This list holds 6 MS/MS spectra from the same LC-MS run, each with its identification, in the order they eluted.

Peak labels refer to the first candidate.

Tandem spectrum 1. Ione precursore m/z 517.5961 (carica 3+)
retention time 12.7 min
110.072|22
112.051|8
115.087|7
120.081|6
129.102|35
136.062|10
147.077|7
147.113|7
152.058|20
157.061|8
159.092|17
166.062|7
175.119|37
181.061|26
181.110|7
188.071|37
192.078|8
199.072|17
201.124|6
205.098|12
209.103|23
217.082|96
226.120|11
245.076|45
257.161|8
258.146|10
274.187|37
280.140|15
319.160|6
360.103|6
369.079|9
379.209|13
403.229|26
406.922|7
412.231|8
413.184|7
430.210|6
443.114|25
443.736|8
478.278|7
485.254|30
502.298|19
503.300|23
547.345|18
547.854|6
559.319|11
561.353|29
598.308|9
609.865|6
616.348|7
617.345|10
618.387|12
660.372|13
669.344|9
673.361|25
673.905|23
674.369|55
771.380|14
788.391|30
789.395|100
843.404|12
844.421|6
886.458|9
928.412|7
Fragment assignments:
mz,ion
147.113,y1 +K
412.231,y3 +HQ
598.308,y4 +W
669.344,y5 +A
843.404,y7 +SS
209.103,b2 +AH
280.140,b3 +A
379.209,b4 +V
478.278,b5 +V
129.102,y1-18
257.161,y2-18
258.146,y2-17
181.110,a2
110.072,imm(H)
159.092,imm(W)
Best candidate: AHAVVTESSAWHQK
Confidence: probable
Error: +1.8 ppm

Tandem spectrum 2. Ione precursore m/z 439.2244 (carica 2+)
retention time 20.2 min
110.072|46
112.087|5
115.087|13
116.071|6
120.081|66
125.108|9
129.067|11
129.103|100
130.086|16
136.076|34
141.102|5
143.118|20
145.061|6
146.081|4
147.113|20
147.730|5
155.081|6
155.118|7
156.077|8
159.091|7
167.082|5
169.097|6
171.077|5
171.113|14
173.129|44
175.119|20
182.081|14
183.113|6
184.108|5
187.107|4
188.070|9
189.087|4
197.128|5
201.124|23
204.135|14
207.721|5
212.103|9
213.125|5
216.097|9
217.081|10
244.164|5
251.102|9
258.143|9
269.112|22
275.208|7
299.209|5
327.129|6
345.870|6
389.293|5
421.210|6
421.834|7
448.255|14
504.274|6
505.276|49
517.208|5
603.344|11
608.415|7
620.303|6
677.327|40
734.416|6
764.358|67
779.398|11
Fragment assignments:
mz,ion
147.113,y1 +K
204.135,y2 +G
448.255,y4 +PF
505.276,y5 +G
620.303,y6 +D
677.327,y7 +G
764.358,y8 +S
201.124,b2 +LS
258.143,b3 +G
129.103,y1-18
130.086,y1-17
187.107,y2-17
183.113,b2-18
173.129,a2
145.061,int SG
155.081,int GP
327.129,int GDGP
120.081,imm(F)
Best candidate: LSGDGPFGK
Confidence: confident
Error: +0.1 ppm

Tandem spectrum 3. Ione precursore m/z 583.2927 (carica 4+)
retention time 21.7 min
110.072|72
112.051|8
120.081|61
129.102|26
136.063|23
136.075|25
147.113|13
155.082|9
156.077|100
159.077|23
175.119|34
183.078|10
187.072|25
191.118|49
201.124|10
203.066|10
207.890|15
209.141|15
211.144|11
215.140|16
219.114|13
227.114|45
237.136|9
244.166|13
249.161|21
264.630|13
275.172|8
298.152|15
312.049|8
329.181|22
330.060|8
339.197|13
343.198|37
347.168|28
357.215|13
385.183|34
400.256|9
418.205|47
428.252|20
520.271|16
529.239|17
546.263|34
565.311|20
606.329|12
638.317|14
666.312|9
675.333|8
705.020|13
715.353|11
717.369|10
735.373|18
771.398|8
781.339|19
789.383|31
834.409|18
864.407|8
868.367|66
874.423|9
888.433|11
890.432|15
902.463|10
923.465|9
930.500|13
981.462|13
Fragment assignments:
mz,ion
175.119,y1 +R
347.168,y3 +GD
546.263,y5 +QA
789.383,y8 +GSV
902.463,y9 +I
520.271,y10(2+) +H
888.433,y17(2+)
219.114,b2 +AF
418.205,b4 +AQ
771.398,b14(2+)
638.317,b18(3+)
529.239,y5-17
264.630,y5-18(2+)
834.409,b16-18(2+)
191.118,a2
357.215,int IGSV
110.072,imm(H)
120.081,imm(F)
Best candidate: AFAQHGLTDNVHHIGSVQAGDR
Confidence: probable
Error: +4.5 ppm
Another precursor seems to contribute: GEISDEDFAGK, charge 2, m/z 584.26; its peaks: y1 147.113, b2 187.072, y3 275.172, y6 666.312, y7 781.339, y8 868.367

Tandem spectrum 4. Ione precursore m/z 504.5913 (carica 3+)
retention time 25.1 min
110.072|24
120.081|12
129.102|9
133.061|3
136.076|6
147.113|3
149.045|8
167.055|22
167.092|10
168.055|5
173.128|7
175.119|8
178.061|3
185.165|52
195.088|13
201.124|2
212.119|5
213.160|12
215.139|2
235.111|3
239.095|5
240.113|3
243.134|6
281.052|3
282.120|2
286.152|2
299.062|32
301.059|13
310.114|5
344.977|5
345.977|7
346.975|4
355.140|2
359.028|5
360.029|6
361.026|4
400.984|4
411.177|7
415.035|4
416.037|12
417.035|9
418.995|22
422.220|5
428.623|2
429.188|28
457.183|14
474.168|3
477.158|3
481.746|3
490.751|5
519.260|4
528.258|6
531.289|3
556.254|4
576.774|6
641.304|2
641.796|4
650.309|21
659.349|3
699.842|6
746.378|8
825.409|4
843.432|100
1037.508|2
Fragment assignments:
mz,ion
175.119,y1 +R
531.289,y4 +LNE
659.349,y5 +Q
746.378,y6 +S
843.432,y7 +P
422.220,y7(2+)
490.751,y8(2+) +H
1037.508,y9 +G
519.260,y9(2+)
576.774,y10(2+) +D
650.309,y11(2+) +F
699.842,y12(2+) +V
213.160,b2 +IV
286.152,y2-18
481.746,y8-18(2+)
641.304,y11-18(2+)
641.796,y11-17(2+)
185.165,a2
167.092,int GH-28
195.088,int GH
310.114,int DGH
457.183,int FDGH
110.072,imm(H)
120.081,imm(F)
Best candidate: IVFDGHPSQLNER
Confidence: confident
Error: -0.5 ppm

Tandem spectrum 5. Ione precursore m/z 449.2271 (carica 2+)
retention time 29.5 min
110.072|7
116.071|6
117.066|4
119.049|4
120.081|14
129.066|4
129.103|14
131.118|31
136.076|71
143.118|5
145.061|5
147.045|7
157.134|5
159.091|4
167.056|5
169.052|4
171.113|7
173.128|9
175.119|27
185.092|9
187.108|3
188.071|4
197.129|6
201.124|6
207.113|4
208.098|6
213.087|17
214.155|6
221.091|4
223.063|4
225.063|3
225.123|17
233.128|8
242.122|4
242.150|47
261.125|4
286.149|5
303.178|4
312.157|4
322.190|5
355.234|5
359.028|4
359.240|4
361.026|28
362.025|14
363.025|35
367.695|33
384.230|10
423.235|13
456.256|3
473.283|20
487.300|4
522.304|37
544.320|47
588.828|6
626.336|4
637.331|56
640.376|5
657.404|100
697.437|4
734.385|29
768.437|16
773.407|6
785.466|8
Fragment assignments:
mz,ion
175.119,y1 +R
322.190,y2 +F
423.235,y3 +T
522.304,y4 +V
637.331,y5 +D
734.385,y6 +P
367.695,y6(2+)
261.125,b2 +YP
233.128,a2
312.157,int PDV
120.081,imm(F)
136.076,imm(Y)
Best candidate: YPDVTFR
Confidence: confident
Error: +0.5 ppm

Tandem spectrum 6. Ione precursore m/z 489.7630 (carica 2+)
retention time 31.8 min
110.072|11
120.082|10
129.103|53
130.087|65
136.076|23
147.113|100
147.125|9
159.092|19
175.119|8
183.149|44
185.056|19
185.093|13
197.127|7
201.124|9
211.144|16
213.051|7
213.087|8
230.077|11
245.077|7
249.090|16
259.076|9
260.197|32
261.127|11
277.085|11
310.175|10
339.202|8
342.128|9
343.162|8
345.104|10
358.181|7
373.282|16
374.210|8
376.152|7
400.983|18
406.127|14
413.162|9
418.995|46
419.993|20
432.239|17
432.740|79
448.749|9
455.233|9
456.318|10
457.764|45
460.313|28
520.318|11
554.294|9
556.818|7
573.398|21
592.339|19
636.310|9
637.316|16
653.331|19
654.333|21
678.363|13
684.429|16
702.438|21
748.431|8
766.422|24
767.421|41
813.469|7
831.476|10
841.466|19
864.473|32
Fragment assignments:
mz,ion
147.113,y1 +K
260.197,y2 +I
373.282,y3 +L
460.313,y4 +S
573.398,y5 +L
702.438,y6 +E
831.476,y7 +E
277.085,b2 +M(+15.99)E
406.127,b3 +E
129.103,y1-18
130.087,y1-17
684.429,y6-18
813.469,y7-18
213.087,b2-64
259.076,b2-18
342.128,b3-64
249.090,a2
457.764,precursor-64(2+)
Best candidate: M(+15.99)EELSLIK
Confidence: confident
Error: +1.1 ppm

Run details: The proteins had been digested by trypsin. Note that the data were acquired on Q Exactive with HCD fragmentation.